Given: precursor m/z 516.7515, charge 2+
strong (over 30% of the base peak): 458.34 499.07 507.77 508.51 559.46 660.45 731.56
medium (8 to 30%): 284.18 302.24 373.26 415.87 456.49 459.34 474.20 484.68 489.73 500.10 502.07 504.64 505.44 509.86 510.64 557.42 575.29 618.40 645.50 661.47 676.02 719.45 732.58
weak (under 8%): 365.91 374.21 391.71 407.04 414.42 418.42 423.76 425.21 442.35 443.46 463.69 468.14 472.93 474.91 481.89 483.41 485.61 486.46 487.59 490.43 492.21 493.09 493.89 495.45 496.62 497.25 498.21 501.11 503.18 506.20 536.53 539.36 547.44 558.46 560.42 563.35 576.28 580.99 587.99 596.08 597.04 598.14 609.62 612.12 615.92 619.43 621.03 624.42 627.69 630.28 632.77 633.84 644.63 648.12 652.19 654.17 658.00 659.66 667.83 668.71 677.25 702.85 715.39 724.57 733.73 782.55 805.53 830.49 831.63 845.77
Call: DSVATTPEGR
Conf.: 99%
Mods: none | Molecular formula: C41H69N13O18 | Calculated mass: 1031.4884 Da | Precursor mass error: +0.1 ppm | Share of listed intensity explained: 45% | Backbone bonds with an ion: 5 of 9 | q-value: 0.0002 | Precursor neutral mass: 1031.488 Da | Stretches of unproven order: D1-S2, P7-R10
Labelled peaks: y4+ 458.34; y5+ 559.46; y6+ 660.45; y7+ 731.56; y8++ 415.87; b3+ 302.24; b4+ 373.26; b5+ 474.20; b6+ 575.29; b3-H2O+ 284.18; b6-H2O+ 557.42; precursor-H2O++ 507.77; b4+ 13C 374.21; b6-H2O+ 13C 558.46; y5+ 13C 560.42; b6+ 13C 576.28; y6+ 13C 661.47; y7+ 13C 732.58

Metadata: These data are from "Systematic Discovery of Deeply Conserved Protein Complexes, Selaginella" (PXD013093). Organism(s): Selaginella moellendorffii. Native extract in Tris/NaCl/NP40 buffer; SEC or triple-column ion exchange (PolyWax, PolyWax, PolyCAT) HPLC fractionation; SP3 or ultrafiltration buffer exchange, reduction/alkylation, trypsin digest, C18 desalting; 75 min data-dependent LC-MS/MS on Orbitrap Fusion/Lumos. Sample details: run type: fraction series; material: green tissue; extract: native protein extract, size exclusion chromatography; fraction: SEC fraction 06. Digested with trypsin. Which instrument? Orbitrap Fusion Lumos. Fragments were measured at unit resolution, so match them within 0.5 m/z.